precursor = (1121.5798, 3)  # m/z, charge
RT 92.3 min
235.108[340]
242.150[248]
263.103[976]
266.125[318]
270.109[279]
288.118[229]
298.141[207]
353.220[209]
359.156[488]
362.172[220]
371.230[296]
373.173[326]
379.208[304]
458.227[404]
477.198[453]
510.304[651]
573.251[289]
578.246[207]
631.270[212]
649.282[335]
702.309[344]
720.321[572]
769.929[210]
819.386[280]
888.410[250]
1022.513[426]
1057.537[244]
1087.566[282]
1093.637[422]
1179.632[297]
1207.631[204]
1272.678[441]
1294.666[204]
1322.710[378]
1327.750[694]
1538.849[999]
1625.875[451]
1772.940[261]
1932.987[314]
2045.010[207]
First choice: FDVDTAAVSVLALQC[+57.0215]FSPNPHGVQSVLHQIL 99%
Mods: carbamidomethylation on C15
Precursor mass error: +1.4 ppm
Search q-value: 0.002
Measured neutral mass: 3361.718 Da
Peptide ends: one end was not made by the enzyme
Order not shown by the fragments: F1-D2, S9-V10, L11-A12, L13-Q14, P18-N19, P20-H21, G22-L27, H28-L31
Interpreted peaks: {"y4+": 510.304, "y10+": 1093.637, "y12+": 1327.750, "y14+": 1538.849, "y14++": 769.929, "y15+": 1625.875, "y16+": 1772.940, "y17+": 1932.987, "y19++": 1087.566, "y21++": 1179.632, "y23++": 1272.678, "b2+": 263.103, "b3+": 362.172, "b4+": 477.198, "b5+": 578.246, "b6+": 649.282, "b7+": 720.321, "b8+": 819.386, "y6-NH3++": 353.220, "y18-NH3++": 1022.513, "b6-H2O+": 631.270, "b7-H2O+": 702.309, "b9-H2O+": 888.410, "a2+": 235.108, "int. LQ": 242.150, "int. HQ": 266.125, "int. DTA-H2O": 270.109, "int. DTA": 288.118, "int. DTAA": 359.156, "int. SVLA": 371.230, "int. LHQ": 379.208}

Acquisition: The sample: organism: Leucoraja erinacea (little skate); material: ampullae of Lorenzini hydrogel; extract: tryptic digest, MCX solid phase extraction. Peptides were produced with trypsin as the protease. Ion dissociation was performed by HCD.